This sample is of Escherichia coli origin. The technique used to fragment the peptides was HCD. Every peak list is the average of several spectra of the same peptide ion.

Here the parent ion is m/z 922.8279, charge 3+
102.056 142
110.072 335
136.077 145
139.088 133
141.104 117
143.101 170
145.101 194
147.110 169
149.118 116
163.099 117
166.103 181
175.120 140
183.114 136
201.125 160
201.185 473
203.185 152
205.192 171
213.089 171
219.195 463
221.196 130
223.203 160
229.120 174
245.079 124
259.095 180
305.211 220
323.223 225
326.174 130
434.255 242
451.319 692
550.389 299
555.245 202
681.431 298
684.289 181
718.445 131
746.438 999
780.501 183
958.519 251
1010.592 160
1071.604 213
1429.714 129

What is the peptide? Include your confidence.
[iTRAQ8plex]-EVNVPDIGGDEVEVTEVMVK[iTRAQ8plex] - 99%

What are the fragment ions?
102.056 (immonium E), 305.211 (cleaved tag), 326.174 (internal PDI), 434.255 (b1+), 451.319 (y1+), 550.389 (y2+), 555.245 (internal PDIGGD), 681.431 (y3+), 718.445 (a4+), 746.438 (b4+), 780.501 (y4+), 958.519 (b6+), 1010.592 (y6+), 1071.604 (b7+), 1429.714 (b11+)